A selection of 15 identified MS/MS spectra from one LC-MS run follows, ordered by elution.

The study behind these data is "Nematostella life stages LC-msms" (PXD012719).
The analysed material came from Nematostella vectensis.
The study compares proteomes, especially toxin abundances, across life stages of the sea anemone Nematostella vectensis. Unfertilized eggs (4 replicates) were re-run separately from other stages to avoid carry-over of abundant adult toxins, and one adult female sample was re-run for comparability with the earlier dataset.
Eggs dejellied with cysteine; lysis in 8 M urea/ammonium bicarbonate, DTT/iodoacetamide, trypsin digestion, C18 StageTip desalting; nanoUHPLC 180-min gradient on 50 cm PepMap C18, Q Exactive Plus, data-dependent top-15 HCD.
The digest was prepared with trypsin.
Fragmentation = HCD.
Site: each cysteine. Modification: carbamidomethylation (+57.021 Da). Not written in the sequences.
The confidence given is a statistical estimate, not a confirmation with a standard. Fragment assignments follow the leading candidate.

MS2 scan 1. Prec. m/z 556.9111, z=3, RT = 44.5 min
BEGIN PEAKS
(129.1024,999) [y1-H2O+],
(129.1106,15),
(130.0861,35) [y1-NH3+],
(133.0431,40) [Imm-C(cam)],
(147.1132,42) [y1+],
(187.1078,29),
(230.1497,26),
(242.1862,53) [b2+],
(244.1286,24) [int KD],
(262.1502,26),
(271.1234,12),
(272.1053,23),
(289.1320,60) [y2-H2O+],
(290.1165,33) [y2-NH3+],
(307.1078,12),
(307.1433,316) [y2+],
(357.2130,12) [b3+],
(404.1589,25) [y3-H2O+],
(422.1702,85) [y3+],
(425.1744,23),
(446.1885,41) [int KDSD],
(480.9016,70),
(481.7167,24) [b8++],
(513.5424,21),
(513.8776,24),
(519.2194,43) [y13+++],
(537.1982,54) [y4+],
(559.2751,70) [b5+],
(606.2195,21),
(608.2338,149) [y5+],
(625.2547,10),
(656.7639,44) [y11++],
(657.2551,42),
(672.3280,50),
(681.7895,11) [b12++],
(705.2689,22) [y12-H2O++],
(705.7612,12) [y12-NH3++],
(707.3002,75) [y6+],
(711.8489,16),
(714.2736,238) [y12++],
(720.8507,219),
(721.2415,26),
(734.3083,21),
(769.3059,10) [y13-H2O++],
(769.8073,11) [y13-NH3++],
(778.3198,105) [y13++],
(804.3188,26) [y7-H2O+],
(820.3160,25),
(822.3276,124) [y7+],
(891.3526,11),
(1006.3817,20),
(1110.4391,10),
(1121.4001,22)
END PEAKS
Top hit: IKDSDCKDVADDCK - very strong, 99%
Elemental formula: C65H109N19O28S2; From protein: Nematocyst expressed protein 3 (v1g238654, A7RJ12)

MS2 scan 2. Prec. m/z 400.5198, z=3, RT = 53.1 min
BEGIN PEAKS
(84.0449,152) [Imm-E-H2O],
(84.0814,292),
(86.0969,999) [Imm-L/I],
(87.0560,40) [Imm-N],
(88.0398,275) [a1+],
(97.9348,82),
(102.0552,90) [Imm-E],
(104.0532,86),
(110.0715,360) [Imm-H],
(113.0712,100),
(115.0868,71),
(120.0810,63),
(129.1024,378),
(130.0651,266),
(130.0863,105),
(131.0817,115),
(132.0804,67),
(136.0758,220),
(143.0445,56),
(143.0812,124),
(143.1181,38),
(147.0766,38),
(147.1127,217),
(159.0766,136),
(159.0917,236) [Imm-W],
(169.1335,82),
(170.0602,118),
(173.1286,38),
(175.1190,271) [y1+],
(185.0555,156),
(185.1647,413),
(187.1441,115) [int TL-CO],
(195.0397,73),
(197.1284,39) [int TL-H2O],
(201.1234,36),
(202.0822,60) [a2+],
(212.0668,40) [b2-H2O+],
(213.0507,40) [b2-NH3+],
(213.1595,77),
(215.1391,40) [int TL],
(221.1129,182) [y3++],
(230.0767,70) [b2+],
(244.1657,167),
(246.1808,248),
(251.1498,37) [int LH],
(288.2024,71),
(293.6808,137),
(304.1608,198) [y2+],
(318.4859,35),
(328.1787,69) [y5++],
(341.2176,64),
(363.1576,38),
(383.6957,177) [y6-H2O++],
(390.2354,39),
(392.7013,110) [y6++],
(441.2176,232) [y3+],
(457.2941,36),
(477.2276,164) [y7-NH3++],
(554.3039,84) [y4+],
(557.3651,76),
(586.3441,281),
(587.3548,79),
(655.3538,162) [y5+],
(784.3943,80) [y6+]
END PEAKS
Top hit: DNWETLHER - very strong, 99%
Elemental formula: C51H74N16O18; From protein: Aminopeptidase (NEMVEDRAFT_v1g240852, A7RUV9)

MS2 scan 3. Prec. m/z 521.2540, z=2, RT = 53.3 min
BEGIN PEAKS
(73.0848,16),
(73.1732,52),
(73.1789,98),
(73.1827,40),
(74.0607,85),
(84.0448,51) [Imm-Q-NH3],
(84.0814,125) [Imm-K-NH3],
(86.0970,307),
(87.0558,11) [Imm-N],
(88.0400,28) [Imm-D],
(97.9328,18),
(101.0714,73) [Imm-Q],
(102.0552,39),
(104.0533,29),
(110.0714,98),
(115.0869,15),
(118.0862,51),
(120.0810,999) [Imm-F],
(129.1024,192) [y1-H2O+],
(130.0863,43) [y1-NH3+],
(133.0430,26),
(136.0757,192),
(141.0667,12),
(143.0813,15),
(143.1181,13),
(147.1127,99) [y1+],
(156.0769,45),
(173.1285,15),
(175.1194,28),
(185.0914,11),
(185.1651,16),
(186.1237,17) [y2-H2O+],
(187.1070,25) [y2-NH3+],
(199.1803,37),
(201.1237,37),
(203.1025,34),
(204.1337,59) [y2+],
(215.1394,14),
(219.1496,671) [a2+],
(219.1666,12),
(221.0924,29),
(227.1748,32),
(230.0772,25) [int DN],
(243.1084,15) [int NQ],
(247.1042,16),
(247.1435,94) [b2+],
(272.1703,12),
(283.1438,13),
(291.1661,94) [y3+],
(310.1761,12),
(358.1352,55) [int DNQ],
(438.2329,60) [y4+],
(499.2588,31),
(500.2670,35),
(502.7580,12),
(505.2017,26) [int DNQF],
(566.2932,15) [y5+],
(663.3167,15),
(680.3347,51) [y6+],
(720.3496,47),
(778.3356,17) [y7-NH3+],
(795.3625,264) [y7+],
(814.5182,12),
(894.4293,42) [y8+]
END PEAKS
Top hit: FVDNQFSGK - very strong, 99%
Elemental formula: C47H68N12O15; From protein: NADH-ubiquinone oxidoreductase 75 kDa subunit, mitochondrial (NEMVEDRAFT_v1g226219, A7RI03)

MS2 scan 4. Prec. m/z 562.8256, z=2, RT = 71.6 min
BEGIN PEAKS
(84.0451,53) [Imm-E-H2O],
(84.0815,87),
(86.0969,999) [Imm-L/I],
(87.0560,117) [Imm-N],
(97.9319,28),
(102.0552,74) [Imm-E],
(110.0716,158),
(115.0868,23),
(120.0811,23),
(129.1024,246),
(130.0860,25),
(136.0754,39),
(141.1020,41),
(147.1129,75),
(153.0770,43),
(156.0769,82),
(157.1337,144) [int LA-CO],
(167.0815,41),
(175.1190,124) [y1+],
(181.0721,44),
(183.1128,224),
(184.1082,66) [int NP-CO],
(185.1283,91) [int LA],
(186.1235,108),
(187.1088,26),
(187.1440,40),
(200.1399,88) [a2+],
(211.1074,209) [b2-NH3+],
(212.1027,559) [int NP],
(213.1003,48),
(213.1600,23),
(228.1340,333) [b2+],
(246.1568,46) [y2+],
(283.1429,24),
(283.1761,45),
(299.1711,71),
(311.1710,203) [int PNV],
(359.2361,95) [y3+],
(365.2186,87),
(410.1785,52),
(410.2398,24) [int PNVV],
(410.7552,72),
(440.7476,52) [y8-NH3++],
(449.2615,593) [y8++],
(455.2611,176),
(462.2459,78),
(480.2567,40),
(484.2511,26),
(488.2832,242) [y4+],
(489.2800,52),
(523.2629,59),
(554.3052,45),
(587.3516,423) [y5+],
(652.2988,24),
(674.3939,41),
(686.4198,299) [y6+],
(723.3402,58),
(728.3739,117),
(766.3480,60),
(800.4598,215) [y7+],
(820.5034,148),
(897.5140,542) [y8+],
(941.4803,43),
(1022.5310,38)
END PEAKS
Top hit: LNPNVVELAR - very strong, 99%
Elemental formula: C49H85N15O15; From protein: Ornithine aminotransferase (NEMVEDRAFT_v1g159041, A7RIC3)

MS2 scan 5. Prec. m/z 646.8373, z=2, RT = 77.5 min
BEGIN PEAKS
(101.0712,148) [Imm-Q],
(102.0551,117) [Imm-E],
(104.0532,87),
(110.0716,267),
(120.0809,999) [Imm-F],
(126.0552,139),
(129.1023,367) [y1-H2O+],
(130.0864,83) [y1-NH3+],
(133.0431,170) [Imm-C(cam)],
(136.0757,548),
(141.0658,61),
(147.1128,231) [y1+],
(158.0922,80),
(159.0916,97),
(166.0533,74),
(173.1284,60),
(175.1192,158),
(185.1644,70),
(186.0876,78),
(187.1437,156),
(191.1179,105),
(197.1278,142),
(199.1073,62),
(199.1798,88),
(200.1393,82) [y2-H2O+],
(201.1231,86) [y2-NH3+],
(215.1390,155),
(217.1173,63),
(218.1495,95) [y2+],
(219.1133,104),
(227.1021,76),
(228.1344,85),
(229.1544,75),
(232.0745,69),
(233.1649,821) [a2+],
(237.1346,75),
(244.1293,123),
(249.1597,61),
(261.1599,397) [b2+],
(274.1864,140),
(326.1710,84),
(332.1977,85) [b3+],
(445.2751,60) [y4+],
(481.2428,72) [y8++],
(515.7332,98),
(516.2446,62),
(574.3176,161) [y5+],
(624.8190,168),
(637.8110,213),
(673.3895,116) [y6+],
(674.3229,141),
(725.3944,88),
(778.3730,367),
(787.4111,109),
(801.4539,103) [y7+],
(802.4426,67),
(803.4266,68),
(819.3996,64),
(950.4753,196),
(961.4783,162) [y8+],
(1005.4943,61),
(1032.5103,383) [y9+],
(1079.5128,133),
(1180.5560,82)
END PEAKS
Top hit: FLACQVENLAK - very strong, 99%
Elemental formula: C57H93N15O17S

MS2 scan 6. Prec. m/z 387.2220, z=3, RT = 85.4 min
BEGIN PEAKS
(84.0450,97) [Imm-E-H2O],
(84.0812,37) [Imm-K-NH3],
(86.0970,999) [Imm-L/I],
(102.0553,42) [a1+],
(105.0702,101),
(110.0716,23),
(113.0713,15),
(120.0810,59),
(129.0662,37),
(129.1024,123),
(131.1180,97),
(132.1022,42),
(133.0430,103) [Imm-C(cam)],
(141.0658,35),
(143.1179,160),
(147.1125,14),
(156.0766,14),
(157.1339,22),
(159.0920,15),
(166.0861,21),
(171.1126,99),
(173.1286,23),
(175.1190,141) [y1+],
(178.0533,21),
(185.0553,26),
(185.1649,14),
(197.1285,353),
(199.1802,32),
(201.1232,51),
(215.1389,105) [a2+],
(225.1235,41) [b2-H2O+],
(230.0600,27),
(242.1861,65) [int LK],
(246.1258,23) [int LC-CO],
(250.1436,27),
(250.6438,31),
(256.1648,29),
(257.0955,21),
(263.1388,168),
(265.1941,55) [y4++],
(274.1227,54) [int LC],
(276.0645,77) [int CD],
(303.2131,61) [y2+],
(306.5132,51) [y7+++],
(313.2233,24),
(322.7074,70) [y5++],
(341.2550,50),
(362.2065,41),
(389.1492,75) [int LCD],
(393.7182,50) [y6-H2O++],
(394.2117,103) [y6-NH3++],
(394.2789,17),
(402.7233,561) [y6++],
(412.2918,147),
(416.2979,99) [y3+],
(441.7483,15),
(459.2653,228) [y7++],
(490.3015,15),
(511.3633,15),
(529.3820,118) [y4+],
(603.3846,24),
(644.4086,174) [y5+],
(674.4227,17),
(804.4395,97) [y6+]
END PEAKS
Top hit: ELLCDLLKR - very strong, 99%
Elemental formula: C50H90N14O15S; From protein: BTB domain-containing protein (NEMVEDRAFT_v1g110745, A7SAC2)

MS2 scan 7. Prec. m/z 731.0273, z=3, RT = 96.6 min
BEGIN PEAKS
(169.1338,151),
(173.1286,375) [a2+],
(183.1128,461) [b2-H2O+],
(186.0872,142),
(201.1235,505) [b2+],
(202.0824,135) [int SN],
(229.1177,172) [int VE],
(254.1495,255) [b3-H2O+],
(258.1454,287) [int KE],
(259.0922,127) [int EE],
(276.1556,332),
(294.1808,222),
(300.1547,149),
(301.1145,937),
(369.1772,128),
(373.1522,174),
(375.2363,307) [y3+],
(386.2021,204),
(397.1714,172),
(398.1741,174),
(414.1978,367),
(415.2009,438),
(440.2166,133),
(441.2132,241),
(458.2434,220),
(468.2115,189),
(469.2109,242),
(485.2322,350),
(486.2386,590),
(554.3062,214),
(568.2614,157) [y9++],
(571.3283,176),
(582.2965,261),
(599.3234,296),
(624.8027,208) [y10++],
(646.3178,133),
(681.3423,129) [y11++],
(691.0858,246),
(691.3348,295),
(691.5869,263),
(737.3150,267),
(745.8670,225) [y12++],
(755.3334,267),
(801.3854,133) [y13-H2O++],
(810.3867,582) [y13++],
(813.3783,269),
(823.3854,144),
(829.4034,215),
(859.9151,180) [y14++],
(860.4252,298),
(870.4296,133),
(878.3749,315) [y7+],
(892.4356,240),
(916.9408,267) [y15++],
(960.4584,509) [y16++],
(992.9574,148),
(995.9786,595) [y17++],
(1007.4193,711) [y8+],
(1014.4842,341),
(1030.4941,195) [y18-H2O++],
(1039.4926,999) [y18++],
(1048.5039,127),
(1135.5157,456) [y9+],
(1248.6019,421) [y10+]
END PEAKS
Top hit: ISASNVEEILKECNNDLSR - very strong, 99%
Elemental formula: C89H151N27O35S; From protein: Uncharacterized protein (NEMVEDRAFT_v1g240030, A7RQV5)

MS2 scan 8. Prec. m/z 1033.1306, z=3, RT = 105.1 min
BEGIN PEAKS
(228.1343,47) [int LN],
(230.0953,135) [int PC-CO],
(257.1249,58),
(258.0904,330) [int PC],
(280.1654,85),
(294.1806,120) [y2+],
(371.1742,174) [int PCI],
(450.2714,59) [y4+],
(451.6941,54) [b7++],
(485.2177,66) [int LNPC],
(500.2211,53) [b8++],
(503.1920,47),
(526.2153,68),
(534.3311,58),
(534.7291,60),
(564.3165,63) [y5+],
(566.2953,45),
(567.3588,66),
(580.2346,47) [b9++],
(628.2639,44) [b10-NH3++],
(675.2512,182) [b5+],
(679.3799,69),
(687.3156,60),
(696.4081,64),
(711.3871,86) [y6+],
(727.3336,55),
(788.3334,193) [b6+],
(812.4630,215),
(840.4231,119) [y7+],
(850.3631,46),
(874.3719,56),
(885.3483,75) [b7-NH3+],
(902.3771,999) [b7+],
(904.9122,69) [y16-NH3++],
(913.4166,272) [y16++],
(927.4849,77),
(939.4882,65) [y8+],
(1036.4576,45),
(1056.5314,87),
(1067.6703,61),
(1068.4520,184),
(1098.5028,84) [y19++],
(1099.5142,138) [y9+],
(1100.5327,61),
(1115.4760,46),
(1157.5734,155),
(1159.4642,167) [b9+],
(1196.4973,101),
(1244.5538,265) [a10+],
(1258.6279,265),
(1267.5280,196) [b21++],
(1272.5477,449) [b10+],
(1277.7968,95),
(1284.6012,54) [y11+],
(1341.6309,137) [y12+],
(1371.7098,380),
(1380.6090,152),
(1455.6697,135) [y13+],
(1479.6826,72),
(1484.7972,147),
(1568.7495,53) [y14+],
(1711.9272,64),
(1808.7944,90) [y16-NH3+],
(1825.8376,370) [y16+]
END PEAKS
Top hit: RCENDLNPCIPCLNGGQCVEFNGVFK - very strong, 99%
Elemental formula: C129H201N39O42S4; From protein: EGF-like domain-containing protein (NEMVEDRAFT_v1g136382, A7SX74)

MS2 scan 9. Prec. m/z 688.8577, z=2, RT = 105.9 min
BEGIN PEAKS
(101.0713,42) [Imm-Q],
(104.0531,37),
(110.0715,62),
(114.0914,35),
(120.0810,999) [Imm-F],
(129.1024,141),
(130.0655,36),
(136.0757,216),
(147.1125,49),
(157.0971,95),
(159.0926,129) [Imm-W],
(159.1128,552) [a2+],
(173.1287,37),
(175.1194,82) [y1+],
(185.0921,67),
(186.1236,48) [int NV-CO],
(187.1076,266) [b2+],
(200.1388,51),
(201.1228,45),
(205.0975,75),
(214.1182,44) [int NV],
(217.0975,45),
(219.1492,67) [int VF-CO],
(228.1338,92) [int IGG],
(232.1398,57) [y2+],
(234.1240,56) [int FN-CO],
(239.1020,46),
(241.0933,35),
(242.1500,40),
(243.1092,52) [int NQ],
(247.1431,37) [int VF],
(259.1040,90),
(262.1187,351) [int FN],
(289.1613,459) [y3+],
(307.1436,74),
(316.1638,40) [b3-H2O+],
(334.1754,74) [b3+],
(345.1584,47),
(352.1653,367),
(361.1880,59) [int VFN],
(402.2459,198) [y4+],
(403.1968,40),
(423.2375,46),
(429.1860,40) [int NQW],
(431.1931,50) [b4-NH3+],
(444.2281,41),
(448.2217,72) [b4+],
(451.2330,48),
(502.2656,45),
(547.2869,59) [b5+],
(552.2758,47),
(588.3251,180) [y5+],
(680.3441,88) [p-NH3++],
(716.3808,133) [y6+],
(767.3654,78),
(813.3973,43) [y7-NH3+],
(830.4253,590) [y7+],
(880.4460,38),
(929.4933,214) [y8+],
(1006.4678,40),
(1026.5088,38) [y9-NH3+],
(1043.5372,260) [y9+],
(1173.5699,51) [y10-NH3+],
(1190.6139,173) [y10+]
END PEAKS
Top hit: SVFNVNQWIGGR - very strong, 99%
Elemental formula: C62H93N19O17; From protein: PLAT domain-containing protein (NEMVEDRAFT_v1g60205, A7RES4)

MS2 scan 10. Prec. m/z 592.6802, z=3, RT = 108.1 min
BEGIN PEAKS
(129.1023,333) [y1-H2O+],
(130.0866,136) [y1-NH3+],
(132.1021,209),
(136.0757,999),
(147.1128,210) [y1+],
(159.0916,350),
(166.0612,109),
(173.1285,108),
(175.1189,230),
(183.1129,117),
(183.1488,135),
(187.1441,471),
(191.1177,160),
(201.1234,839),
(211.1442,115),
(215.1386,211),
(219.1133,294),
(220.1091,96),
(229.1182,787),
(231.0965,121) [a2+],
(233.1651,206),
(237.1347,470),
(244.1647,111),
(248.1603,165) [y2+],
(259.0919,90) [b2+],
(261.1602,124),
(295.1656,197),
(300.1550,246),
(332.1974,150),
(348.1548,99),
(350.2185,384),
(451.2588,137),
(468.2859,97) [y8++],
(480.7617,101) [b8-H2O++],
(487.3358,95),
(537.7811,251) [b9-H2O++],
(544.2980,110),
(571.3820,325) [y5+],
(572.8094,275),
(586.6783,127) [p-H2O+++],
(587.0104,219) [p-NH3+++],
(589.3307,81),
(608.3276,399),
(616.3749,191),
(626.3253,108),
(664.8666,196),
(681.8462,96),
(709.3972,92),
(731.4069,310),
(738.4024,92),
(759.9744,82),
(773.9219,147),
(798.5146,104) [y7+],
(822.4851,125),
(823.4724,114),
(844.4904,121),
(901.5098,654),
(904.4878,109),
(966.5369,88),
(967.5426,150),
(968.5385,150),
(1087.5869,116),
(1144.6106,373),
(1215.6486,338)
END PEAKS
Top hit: EELDKILHNIPLLTK - strong, 90%
Elemental formula: C81H138N20O24; From protein: FAS1 domain-containing protein (NEMVEDRAFT_v1g957, A7SGF8)

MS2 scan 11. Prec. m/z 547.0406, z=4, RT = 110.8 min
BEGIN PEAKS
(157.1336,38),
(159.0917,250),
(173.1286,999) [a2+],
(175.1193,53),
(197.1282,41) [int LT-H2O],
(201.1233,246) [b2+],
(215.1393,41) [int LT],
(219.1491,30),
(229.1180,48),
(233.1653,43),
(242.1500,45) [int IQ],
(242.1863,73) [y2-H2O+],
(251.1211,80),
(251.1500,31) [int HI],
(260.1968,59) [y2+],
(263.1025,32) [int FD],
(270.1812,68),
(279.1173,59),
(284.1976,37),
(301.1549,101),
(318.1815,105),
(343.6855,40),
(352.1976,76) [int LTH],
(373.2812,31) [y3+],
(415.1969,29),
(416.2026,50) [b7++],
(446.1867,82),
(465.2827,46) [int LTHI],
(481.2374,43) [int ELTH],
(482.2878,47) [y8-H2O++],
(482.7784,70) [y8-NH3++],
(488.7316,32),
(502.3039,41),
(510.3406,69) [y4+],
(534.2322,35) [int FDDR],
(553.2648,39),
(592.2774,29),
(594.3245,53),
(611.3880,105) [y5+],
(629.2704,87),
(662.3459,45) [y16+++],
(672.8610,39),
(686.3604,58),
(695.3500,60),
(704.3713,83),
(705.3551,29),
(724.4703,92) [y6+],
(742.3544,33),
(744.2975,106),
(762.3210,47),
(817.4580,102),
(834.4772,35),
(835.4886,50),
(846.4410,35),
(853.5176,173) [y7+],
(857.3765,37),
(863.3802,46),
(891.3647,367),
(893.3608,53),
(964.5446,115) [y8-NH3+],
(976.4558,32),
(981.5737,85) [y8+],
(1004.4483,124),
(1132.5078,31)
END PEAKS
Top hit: SLFDDRPMEIQELTHIIK - very strong, 99%
Elemental formula: C97H157N25O30S; From protein: t-SNARE coiled-coil homology domain-containing protein (NEMVEDRAFT_v1g83451, A7RJ63)

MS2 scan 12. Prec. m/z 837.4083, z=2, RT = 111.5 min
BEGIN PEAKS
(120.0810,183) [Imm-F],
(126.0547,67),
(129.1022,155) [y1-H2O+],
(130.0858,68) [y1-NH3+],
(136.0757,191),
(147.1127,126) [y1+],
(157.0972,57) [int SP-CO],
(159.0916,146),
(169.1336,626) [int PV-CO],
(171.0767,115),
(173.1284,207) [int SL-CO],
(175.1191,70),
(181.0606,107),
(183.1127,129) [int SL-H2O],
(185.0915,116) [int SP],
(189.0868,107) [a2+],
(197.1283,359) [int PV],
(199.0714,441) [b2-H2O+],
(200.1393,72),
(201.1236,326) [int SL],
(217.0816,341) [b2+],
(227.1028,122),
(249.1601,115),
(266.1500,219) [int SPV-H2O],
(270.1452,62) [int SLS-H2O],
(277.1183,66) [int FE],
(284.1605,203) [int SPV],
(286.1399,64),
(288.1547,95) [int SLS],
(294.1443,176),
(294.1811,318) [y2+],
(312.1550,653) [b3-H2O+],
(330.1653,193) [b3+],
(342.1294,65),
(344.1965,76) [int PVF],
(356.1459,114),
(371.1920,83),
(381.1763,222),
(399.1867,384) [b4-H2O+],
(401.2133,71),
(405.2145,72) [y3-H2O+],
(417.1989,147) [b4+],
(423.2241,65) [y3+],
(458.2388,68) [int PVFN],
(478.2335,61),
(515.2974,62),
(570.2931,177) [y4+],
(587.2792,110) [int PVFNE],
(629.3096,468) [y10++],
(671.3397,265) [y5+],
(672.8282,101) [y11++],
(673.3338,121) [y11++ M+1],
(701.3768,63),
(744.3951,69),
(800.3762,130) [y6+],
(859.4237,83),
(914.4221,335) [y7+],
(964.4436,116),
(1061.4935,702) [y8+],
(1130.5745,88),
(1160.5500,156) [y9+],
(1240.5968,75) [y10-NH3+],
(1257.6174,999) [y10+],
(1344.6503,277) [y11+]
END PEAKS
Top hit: ESLSPVFNETFEFK - very strong, 99%
Elemental formula: C78H112N16O25; From protein: protein kinase C (NEMVEDRAFT_v1g93932, A7RUL8)

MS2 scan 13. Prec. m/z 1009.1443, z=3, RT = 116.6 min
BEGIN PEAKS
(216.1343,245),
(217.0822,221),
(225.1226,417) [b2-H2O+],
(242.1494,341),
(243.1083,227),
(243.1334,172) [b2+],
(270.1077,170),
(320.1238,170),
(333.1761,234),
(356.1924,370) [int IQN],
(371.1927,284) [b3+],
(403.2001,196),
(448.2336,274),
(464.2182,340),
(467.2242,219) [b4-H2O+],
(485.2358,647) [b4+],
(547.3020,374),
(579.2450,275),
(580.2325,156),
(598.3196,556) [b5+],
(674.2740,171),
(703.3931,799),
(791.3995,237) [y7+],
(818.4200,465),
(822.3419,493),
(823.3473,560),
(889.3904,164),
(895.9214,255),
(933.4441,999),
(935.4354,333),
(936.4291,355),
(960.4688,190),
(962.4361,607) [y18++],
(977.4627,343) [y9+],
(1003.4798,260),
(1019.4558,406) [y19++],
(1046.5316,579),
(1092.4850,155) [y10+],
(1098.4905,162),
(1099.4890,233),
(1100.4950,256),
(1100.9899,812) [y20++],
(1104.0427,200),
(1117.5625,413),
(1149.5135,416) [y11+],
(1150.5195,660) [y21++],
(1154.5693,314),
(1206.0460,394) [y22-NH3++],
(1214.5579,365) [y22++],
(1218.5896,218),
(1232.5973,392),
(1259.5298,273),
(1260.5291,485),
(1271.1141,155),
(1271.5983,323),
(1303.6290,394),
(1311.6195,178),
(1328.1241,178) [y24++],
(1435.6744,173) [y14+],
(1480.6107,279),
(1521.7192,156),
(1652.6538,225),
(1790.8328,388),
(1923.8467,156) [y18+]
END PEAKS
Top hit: [Acetyl]-SIQNLQVYNPFEDASKGDGESNTSVQR - very strong, 99%
Elemental formula: C127H197N37O49; From protein: Eukaryotic translation initiation factor eIF1 (NEMVEDRAFT_v1g241461, A7RY03)

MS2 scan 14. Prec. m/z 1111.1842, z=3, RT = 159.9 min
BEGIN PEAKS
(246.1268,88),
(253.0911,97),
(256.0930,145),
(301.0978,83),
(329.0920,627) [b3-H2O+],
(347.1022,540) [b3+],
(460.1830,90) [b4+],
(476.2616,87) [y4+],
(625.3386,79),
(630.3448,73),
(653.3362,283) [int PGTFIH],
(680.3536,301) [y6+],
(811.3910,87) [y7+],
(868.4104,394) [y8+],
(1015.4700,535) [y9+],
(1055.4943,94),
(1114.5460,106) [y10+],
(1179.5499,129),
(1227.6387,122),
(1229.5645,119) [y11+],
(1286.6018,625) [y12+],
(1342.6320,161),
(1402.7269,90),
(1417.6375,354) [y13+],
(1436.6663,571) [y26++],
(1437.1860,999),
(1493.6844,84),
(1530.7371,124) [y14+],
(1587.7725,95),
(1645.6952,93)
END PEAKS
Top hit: EGCLPGTFIHPSYVQDIMGDVFGMGFGPFR - strong, 90%
Elemental formula: C152H219N37O42S3; From protein: Urocanate hydratase (NEMVEDRAFT_v1g239590, A7RNH9)

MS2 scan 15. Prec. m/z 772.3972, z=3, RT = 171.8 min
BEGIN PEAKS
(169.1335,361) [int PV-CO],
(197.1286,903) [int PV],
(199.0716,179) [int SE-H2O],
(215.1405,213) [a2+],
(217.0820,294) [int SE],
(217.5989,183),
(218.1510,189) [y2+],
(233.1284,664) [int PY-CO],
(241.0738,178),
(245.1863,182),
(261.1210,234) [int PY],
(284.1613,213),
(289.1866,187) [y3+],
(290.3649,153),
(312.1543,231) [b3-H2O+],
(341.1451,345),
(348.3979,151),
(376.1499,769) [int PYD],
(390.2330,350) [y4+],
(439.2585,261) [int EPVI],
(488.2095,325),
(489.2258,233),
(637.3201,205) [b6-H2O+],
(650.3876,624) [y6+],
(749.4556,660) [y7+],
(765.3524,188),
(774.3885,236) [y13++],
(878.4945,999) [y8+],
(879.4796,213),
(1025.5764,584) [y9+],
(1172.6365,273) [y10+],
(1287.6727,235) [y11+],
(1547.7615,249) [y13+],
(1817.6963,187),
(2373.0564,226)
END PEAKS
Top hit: ELSEPVIPYDFFEVFLTAAK - very strong, 98%
Elemental formula: C112H163N21O32; From protein: Uncharacterized protein (NEMVEDRAFT_v1g79894, A7RFW5)